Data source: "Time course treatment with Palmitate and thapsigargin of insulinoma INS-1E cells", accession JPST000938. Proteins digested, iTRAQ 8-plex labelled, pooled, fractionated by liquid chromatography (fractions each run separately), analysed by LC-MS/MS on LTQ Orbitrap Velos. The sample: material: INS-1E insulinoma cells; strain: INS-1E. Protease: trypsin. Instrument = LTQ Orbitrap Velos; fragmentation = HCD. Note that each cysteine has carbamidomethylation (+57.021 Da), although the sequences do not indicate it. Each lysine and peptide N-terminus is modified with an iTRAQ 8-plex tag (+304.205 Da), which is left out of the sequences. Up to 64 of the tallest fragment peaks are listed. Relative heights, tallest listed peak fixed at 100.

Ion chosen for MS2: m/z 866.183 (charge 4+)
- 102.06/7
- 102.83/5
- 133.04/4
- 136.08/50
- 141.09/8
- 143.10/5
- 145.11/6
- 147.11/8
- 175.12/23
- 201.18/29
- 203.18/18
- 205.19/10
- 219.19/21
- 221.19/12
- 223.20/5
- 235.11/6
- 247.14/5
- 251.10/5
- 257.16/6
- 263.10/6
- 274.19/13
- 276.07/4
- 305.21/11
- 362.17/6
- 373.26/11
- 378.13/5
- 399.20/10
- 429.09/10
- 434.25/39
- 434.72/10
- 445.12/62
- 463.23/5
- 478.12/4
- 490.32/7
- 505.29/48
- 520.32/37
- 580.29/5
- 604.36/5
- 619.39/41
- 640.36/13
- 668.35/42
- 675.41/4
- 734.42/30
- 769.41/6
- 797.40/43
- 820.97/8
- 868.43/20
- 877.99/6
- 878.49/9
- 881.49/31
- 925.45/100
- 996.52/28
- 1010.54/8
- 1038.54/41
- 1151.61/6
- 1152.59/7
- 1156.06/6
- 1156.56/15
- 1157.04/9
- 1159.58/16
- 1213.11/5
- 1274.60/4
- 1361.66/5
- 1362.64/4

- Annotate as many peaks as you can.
  175.12,y1
274.19,y2
373.26,y3
520.32,y4
619.39,y5
734.42,y6
881.49,y7
996.52,y8
1159.58,y9
580.29,y9++
1274.60,y10
1361.66,y11
1156.06,y17++
434.25,b1
505.29,b2
668.35,b3
797.40,b4
868.43,b5
925.45,b6
1038.54,b7
1151.61,b8
820.97,b10++
877.99,b11++
257.16,y2-NH3
640.36,a3
769.41,a4
1010.54,a7
235.11,int(AY)
247.14,int(VF)
263.10,int(DF)
276.07,int(CD)
362.17,int(FDV)
378.13,int(DFD)
478.12,int(CDSD)
490.32,int(GK)
604.36,int(GKN)
675.41,int(GKNA)
102.06,E immonium
133.04,C(cam) immonium
136.08,Y immonium
305.21,whole tag
878.49,b11++ iso1
1152.59,b8 iso1
1362.64,y11 iso1

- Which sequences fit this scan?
  * EAYEAGLIGKNACDSDYDFDVFVVR | 99%

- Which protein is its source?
  NADH dehydrogenase [ubiquinone] flavoprotein 1, mitochondrial (Ndufv1, A0A8I6ALF5, Rattus norvegicus), residues 175 to 199.

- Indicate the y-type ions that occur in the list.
  y1, y2, y3, y4, y5, y6, y7, y8, y9, y10, y11 and y17.